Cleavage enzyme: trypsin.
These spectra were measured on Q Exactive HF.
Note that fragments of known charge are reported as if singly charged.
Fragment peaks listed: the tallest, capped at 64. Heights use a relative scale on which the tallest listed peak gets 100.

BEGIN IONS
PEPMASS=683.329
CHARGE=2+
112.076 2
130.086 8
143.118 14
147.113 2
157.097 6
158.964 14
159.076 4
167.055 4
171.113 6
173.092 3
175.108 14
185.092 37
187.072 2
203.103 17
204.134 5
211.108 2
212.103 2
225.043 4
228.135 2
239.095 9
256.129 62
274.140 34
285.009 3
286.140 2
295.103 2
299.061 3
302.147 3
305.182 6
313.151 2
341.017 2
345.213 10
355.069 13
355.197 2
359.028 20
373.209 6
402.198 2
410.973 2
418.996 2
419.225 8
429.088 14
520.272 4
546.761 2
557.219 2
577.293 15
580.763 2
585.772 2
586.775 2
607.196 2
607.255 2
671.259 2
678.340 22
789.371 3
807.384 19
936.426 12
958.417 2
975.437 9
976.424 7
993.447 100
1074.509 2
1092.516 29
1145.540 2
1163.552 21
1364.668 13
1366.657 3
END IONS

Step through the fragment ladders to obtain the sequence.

With m/z 683.329 and charge 2+, the precursor has a neutral mass of 1364.643 Da.

The y series is read from the C-terminus and starts from water plus a proton (19.018):
y1 147.113: +128.095 = K
y2 204.134: +57.021 = G
y3 305.182: +101.048 = T
y4 419.225: +114.043 = N
y5 520.272: +101.047 = T
y6 577.293: +57.021 = G
y7 678.340: +101.047 = T
y8 807.384: +129.044 = E
y9 936.426: +129.042 = E
y10 993.447: +57.021 = G
y11 1092.516: +99.069 = V
y12 1163.552: +71.036 = A
The whole peptide (MH+) lies 202.10 above the last y ion, matching tentatively T + T

b series, N-terminal residue first, counted from a proton (1.007):
b2 203.103: +202.096 = a gap that fits A + M, or C + V, or T + T (order open)
b3 274.140: +71.037 = A
b4 373.209: +99.069 = V

Together the steps give [202.096 Da]AVGEETGTNTGK, with each open stretch written as its mass.

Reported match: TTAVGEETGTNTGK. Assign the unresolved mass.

- TT: calculated 202.095, observed 202.096
The peptide's calculated mass is 1364.642 Da.

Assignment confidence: 99%
Assigned peaks:
y1-NH3	130.086
internal AV-CO	143.118
y1	147.113
internal VG	157.097
internal TG	159.076
internal AV	171.113
internal TA	173.092
a2	175.108
b2-H2O	185.092
internal GE	187.072
b2	203.103
y2	204.134
internal AVG	228.135
b3-H2O	256.129
b3	274.140
internal VGE	286.140
y3	305.182
a4	345.213
b4-H2O	355.197
b4	373.209
y4-NH3	402.198
y4	419.225
y5	520.272
y11²⁺	546.761
y6	577.293
y7	678.340
y8	807.384
y9	936.426
y10-H2O	975.437
y10-NH3	976.424
y10	993.447
y11-H2O	1074.509
y11	1092.516
y12-H2O	1145.540
y12	1163.552